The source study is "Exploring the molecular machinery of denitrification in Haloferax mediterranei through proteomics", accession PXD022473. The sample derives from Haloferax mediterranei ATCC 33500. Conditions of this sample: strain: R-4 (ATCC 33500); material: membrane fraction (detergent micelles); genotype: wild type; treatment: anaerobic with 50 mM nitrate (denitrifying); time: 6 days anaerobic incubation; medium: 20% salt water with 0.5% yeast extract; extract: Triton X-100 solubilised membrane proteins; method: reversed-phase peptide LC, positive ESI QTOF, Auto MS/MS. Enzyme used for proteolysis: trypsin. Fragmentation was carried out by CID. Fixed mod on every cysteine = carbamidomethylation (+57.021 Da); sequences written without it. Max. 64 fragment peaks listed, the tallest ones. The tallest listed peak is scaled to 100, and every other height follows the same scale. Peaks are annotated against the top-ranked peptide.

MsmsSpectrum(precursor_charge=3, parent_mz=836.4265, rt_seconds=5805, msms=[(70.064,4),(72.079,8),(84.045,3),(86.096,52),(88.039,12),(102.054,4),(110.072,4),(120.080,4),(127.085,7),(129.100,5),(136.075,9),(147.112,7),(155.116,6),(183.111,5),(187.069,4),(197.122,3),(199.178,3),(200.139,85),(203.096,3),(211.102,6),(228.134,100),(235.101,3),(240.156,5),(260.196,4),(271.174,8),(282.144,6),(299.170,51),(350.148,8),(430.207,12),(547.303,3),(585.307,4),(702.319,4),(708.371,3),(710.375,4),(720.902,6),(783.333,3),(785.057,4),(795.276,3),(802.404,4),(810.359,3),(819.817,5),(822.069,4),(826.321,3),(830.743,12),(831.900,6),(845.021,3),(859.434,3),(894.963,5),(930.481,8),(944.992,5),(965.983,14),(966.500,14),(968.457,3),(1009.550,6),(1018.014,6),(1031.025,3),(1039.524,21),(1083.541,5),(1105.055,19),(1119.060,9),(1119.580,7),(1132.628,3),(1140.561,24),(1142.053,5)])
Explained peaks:
y(1) +K 147.112
y(2) +L 260.196
y(5) +GTE 547.303
y(6) +Y 710.375
y(8) +EE 968.457
y(15)^2 859.434
y(16)^2 +A 894.963
y(17)^2 +A 930.481
y(18)^2 +A 965.983
y(19)^2 +F 1039.524
y(20)^2 +M 1105.055
y(21)^2 +A 1140.561
b(2) +NL 228.134
b(3) +A 299.170
b(4) +M 430.207
y(1)-H2O 129.100
y(19)-NH3^2 1031.025
b(3)-NH3 282.144
b(7)-NH3 702.319
a(2) 200.139
a(3) 271.174
prec-NH3^3 830.743
immonium V 72.079
immonium E-H2O 84.045
immonium L/I 86.096
immonium E 102.054
immonium H 110.072
immonium F 120.080
immonium Y 136.075
Match: NLAMFAAAVHSK(carb)AAIEEYGTELK
Assignment confidence: likely, 70%
Close rivals: other (long shot, 30%)